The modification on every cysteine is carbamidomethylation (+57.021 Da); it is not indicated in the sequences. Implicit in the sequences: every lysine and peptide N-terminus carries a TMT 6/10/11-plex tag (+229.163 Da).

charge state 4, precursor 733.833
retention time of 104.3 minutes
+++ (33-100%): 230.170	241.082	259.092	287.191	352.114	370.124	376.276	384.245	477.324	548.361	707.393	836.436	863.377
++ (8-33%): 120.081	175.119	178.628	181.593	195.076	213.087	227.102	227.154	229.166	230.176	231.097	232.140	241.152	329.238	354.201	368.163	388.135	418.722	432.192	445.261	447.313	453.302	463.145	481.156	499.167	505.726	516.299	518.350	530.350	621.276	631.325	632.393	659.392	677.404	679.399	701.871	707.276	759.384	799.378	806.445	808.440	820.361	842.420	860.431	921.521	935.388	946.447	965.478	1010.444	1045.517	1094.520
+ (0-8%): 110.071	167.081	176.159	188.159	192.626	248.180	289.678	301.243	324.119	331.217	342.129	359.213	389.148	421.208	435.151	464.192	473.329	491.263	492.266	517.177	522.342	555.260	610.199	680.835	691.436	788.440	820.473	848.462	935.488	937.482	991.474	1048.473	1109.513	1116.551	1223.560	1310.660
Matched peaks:
376.276  y1 +K
477.324  y2 +T
548.361  y3 +A
677.404  y4 +E
806.445  y5 +E
935.488  y6 +E
287.191  b1 +G
384.245  b2 +P
707.393  b5 +PPE
836.436  b6 +E
965.478  b7 +E
1094.520  b8 +E
1223.560  b9 +E
530.350  y3-H2O
659.392  y4-H2O
788.440  y5-H2O
453.302  a3
679.399  a5
808.440  a6
937.482  a7
370.124  internal-EEE-H2O
388.135  internal-EEE
421.208  internal-PPPE
517.177  internal-EEEE
230.170  intact tag
Candidate sequences:
* GPPPEEEEEEEEEEEEEEATK (confident, 99%)
Modified residues: only the fixed ones | Formula: C116[13C]8H188N24[15N]2O55 | Calculated mass: 2931.2922 Da | Source protein: Heparin binding growth factor (HDGF, A0A8D1LGV3) | Protein's organism: Sus scrofa | Observed mass: 2931.303 Da | Order not shown by the fragments: P3-E5
Apparently also in the isolation window: TNADQTMCLDINECER/3 at m/z 733.66, with y1 175.119, b2 445.261, y3 464.192, b3 516.299, b4 631.325, y5 707.276, b5 759.384, y6 820.361, b6 860.431, y7 935.388, b7 991.474, y8 1048.473

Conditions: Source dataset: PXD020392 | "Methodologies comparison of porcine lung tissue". Sample: Sus scrofa domesticus. Sample details: material: lung tissue; tmt mix: control and hydrogen sulfide inhalation lung samples; fraction: fraction 4. Peptides were produced with trypsin as the protease. Acquisition details: instrument Orbitrap Fusion Lumos, fragmentation HCD.